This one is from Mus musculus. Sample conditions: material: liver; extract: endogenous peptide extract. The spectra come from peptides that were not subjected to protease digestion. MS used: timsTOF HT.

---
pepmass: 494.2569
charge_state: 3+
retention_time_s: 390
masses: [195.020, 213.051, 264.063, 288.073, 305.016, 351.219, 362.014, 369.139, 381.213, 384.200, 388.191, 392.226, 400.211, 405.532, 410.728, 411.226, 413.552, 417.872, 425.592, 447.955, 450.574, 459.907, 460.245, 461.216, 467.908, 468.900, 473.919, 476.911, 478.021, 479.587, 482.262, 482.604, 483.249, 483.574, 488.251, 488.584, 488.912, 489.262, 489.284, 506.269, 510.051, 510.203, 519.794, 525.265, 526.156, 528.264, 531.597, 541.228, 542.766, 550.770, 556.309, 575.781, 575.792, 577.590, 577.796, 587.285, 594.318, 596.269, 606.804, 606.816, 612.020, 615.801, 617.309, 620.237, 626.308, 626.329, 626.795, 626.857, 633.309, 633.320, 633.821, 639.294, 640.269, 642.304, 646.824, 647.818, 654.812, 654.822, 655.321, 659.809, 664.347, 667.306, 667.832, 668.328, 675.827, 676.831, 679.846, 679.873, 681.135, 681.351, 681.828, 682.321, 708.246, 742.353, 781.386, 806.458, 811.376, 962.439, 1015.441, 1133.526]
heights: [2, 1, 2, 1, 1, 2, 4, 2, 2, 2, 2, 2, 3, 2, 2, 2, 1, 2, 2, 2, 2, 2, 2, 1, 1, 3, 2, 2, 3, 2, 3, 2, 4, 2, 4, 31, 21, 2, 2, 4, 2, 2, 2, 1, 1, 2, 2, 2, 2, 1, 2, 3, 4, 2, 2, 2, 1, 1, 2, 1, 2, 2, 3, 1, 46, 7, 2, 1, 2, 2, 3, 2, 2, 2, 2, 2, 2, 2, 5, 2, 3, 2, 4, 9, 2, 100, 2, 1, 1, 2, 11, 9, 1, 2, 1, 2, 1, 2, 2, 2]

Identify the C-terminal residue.
S (serine).

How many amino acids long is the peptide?
A total of 13 residues.

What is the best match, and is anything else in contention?
KTTTNDRSAPRFS
ID confidence: secure, 99%

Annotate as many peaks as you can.
400.211: b7-H2O++, 410.728: y7++, 488.251: b9++, 488.584: parent-NH3+++, 506.269: y4, 525.265: y9++, 528.264: b10-NH3++, 575.781: y10++, 617.309: y11-H2O++, 626.308: y11++, 664.347: y6, 667.832: y12-H2O++, 668.328: y12-NH3++, 676.831: y12++, 679.846: b12-NH3++, 1133.526: y10-NH3

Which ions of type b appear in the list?
b9.